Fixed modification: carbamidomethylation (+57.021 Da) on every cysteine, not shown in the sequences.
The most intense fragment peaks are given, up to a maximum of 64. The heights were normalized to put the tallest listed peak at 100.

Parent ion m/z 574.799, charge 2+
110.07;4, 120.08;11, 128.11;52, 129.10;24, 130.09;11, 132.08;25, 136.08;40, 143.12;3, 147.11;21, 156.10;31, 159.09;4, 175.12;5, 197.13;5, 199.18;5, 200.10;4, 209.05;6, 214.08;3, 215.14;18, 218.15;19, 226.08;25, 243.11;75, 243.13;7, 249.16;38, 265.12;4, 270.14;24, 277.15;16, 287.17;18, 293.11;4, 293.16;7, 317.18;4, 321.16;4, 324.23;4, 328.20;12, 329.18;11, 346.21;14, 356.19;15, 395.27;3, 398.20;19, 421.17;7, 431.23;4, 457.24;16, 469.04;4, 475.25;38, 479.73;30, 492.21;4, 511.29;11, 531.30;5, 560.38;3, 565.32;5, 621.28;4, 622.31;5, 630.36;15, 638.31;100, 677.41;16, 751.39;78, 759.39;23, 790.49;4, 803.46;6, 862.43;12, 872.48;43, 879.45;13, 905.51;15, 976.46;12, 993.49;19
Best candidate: [Acetyl]-INQLYEQAK
Confidence: 0.99
Modifications: acetylation on the N-terminus | Molecular formula: C51H81N13O17 | Calculated monoisotopic mass: 1147.5873 Da | Matched intensity: 69% | Cleavages seen: 8 of 8 | Taxon: Homo sapiens | Precursor neutral mass: 1147.583 Da | Stretches of unproven order: none
Ions assigned:
128.11 a1
129.10 y1-H2O
130.09 y1-NH3
136.08 imm(Y)
147.11 y1
156.10 b1
200.10 int QA
218.15 y2
243.11 int NQ
249.16 int LY-CO
265.12 int YE-CO
270.14 b2
277.15 int LY
293.11 int YE
328.20 y3-H2O
329.18 y3-NH3
346.21 y3
356.19 int NQL
398.20 b3
421.17 int YEQ
431.23 y7-H2O++
457.24 y4-H2O
475.25 y4
492.21 int YEQA
511.29 b4
621.28 y5-NH3
638.31 y5
751.39 y6
862.43 y7-NH3
879.45 y7
976.46 y8-NH3
993.49 y8

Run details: organism=Homo sapiens. Enzyme: trypsin. The experiment used HCD for fragmentation.